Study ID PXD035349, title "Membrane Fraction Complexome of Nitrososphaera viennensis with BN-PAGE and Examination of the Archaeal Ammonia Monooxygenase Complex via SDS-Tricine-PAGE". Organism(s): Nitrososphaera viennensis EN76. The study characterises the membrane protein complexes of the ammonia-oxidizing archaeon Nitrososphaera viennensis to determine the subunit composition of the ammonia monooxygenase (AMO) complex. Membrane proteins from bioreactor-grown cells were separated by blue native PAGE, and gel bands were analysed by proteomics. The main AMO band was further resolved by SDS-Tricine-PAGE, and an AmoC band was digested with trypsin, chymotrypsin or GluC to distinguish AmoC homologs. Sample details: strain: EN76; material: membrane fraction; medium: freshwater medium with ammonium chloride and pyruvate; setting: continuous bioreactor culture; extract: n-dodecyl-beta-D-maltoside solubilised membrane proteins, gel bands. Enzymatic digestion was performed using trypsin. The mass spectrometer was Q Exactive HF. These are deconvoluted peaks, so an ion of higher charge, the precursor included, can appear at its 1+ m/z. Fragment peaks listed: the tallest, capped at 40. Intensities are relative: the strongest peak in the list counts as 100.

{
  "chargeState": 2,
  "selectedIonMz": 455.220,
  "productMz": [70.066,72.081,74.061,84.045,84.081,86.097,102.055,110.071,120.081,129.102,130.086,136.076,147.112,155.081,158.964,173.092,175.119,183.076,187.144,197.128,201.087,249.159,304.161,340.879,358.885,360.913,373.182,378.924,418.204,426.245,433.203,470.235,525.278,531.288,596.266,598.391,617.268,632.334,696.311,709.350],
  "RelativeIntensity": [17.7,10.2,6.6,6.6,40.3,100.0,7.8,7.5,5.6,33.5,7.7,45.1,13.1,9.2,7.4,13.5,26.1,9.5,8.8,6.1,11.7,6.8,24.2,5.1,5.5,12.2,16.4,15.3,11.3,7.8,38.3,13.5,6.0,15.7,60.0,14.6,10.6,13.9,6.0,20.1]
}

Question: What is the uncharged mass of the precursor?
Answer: 908.425 Da = 2 × (m/z − 1.00728).

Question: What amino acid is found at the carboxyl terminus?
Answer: Residue: arginine (R).

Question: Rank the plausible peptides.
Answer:
1) EALYEER - 0.99

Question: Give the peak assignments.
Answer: 84.045 -> immonium E-18 | 86.097 -> immonium L/I | 102.055 -> a(1) | 136.076 -> immonium Y | 173.092 -> a(2) | 175.119 -> y(1) | 183.076 -> b(2)-18 | 201.087 -> b(2) | 304.161 -> y(2) | 433.203 -> y(3) | 596.266 -> y(4) | 709.350 -> y(5)

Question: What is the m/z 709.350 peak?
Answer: Ion: y(5). m/z: 709.350. Corresponds to the last 5 residues (LYEER), charge 1+.

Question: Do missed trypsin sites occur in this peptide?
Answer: Missed cleavages: none.

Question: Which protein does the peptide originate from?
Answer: Uncharacterized protein (NVIE_007860, A0A060HI81), residues 207 to 213.

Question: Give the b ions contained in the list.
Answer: b2.